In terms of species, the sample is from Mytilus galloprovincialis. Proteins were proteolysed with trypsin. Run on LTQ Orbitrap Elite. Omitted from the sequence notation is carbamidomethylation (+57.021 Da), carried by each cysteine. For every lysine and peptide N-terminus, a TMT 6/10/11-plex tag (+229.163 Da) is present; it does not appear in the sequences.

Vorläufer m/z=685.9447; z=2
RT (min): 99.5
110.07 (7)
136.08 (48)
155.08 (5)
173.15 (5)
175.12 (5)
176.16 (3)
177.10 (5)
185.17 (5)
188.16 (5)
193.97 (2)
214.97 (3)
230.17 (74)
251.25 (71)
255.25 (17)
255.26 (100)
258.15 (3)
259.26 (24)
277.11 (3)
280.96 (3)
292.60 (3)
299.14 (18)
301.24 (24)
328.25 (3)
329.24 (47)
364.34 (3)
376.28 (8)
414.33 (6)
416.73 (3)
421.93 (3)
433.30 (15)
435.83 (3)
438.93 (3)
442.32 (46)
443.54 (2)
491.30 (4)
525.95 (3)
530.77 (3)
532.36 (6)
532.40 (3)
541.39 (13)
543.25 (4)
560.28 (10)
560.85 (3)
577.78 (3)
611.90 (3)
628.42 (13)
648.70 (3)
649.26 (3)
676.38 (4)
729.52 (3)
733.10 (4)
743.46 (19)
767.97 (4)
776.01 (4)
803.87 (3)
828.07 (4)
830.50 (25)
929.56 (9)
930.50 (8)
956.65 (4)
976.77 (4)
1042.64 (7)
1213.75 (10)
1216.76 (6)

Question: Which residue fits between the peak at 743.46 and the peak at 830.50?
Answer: Subtraction gives 87.04, which matches the residue mass of serine (S) (87.03).

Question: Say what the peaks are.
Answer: {"230.17": "tag ion", "329.24": "b_1", "442.32": "b_2", "830.50": "y_7", "301.24": "a_1", "743.46": "y_6", "433.30": "y_2", "628.42": "b_4", "541.39": "b_3", "929.56": "y_8", "376.28": "y_1", "1042.64": "y_9", "414.33": "a_2", "532.36": "y_3"}

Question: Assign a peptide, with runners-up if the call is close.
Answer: VLVSGPGVGK
Probability: 0.99

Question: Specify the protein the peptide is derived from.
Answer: Calponin-homology (CH) domain-containing protein (MGAL_10B092334B, A0A8B6CEG0), residues 1680 to 1689.

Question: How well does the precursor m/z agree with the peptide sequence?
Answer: Theory gives m/z 685.9422; the error is then +3.6 ppm.

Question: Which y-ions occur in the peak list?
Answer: y1, y2, y3, y6, y7, y8 and y9.

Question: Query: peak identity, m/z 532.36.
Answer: At m/z 532.36 the ion is y_3, which denotes the last 3 residues (VGK), charge 1+.